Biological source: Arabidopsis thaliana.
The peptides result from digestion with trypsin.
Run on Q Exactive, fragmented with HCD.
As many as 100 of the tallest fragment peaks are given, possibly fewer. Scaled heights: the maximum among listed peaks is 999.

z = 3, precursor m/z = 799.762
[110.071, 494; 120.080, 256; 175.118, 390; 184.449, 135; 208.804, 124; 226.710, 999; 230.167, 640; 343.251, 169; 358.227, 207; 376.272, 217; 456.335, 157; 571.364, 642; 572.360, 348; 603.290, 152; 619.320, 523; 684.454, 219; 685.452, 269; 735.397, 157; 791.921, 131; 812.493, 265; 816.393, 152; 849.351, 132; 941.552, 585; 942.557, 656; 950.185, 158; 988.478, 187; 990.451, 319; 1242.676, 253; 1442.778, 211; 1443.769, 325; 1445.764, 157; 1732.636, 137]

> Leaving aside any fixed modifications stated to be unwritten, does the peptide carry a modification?
Yes, this peptide has a TMT 6/10/11-plex tag on the N-terminus.

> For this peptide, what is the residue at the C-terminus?
Arginine (R)

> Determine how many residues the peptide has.
Residues: 18.

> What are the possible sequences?
[+229.1629]-LIDLQEIQNITHMPFAER
Confidence in the match: confident, 99%

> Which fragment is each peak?
immonium H at 110.071, immonium F at 120.080, y1 at 175.118, tag ion at 230.167, b1 at 343.251, b2 at 456.335, b3 at 571.364, b3 isotope at 572.360, y5 at 619.320, b4 at 684.454, b5 at 812.493, b6 at 941.552, b6 isotope at 942.557, y8 at 988.478